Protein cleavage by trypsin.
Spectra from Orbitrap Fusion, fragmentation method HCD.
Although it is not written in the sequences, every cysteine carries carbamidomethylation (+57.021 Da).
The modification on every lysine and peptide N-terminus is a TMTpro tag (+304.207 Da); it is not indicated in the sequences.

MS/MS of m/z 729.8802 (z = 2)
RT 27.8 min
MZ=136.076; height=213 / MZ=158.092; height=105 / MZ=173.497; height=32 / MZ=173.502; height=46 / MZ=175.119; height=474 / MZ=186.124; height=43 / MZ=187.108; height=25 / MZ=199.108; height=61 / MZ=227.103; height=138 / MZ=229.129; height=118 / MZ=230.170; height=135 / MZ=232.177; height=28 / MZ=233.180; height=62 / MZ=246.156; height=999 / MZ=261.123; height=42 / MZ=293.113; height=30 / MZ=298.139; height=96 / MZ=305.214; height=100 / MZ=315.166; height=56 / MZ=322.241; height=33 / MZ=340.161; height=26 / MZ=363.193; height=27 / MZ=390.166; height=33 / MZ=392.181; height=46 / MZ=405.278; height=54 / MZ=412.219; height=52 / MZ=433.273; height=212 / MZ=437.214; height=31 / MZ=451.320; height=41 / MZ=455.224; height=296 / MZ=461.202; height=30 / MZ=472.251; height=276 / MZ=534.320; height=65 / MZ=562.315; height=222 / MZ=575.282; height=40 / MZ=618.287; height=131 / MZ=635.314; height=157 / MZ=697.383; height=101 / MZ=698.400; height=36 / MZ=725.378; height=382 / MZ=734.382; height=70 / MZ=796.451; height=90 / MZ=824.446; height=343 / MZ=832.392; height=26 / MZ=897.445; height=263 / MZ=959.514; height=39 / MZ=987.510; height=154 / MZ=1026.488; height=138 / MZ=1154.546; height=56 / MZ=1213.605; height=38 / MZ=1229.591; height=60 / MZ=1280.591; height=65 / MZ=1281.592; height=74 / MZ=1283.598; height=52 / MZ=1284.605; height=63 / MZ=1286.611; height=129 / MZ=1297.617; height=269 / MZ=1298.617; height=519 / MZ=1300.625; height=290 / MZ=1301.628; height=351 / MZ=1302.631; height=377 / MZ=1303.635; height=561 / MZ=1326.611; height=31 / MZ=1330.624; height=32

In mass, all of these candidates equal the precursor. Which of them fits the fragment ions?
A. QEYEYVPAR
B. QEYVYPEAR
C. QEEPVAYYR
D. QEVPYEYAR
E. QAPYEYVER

Candidate B: QEYVYPEAR.

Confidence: very strong
Peak annotations: 175.119 -> y1 +R, 246.156 -> y2 +A, 472.251 -> y4 +PE, 635.314 -> y5 +Y, 734.382 -> y6 +V, 897.445 -> y7 +Y, 1026.488 -> y8 +E, 433.273 -> b1 +Q, 562.315 -> b2 +E, 725.378 -> b3 +Y, 824.446 -> b4 +V, 987.510 -> b5 +Y, 1213.605 -> b7 +PE, 158.092 -> y1-NH3, 229.129 -> y2-NH3, 455.224 -> y4-NH3, 618.287 -> y5-NH3, 405.278 -> a1, 534.320 -> a2, 697.383 -> a3, 796.451 -> a4, 959.514 -> a5, 199.108 -> internal-PE-CO, 227.103 -> internal-PE, 261.123 -> internal-YP, 293.113 -> internal-EY, 298.139 -> internal-PEA, 390.166 -> internal-YPE, 392.181 -> internal-EYV, 461.202 -> internal-YPEA, 136.076 -> imm. Y, 305.214 -> intact tag